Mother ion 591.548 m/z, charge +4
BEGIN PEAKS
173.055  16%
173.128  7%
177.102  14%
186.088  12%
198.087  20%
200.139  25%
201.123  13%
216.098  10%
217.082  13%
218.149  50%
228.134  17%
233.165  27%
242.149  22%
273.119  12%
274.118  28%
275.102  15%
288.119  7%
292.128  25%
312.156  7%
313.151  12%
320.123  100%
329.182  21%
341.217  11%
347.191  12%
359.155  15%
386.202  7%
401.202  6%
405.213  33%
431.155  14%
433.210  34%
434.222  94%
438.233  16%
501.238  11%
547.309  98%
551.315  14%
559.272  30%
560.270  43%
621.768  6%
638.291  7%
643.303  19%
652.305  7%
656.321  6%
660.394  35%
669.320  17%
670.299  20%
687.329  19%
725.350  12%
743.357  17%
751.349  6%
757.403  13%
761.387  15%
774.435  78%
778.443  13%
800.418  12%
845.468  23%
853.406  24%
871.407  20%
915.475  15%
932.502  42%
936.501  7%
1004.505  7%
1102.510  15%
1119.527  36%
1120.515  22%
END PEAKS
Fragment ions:
| m/z | ion |
|---|---|
| 320.123 | b3 |
| 547.309 | y5 |
| 434.222 | y4 |
| 774.435 | y7 |
| 218.149 | y2 |
| 560.270 | b10(2+) |
| 932.502 | y9 |
| 1119.527 | b10 |
| 660.394 | y6 |
| 433.210 | b4 |
| 405.213 | a4 |
| 292.128 | a3 |
| 200.139 | y2-H2O |
| 845.468 | y8 |
| 242.149 | internal IQ |
| 329.182 | y3-H2O |
| 198.087 | internal QS-H2O |
| 643.303 | b12-H2O(2+) |
| 228.134 | internal NL |
| 173.055 | b2 |
| 915.475 | y9-NH3 |
| 359.155 | internal KDD |
| 1102.510 | b10-NH3 |
| 761.387 | b7 |
| 217.082 | internal SE |
| 201.123 | y2-NH3 |
| 757.403 | y7-NH3 |
| 273.119 | internal SAN |
| 313.151 | internal PSQ |
| 186.088 | internal AN |
| 347.191 | y3 |
| 341.217 | internal NLL |
| 216.098 | internal QS |
| 1004.505 | b9 |
| 386.202 | internal SANL |
| 652.305 | b12(2+) |
| 288.119 | internal SEA |
| 751.349 | b14-NH3(2+) |
| 401.202 | internal LSEA |
Top hit: N[Deamidated]GFIQSLKDDPSQSANLLSEAK
Estimated probability: 98%
Backbone bonds with an ion: 15 of 21
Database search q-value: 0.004
Neutral mass: 2362.163 Da
Order not shown by the fragments: N1-G2, Q5-L7, K8-D9, P11-S12, A21-K22

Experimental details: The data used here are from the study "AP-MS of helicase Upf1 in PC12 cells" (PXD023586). Experimental condition: organism: Rattus norvegicus; strain: PC12; material: cells; treatment: none (naive); extract: immunoprecipitate, on-bead tryptic digest; mixed pair: Upf1 IP (heavy 18O) and IgG control IP (light 16O). Digest: trypsin. The instrument in this experiment was Q Exactive; ions were fragmented by HCD.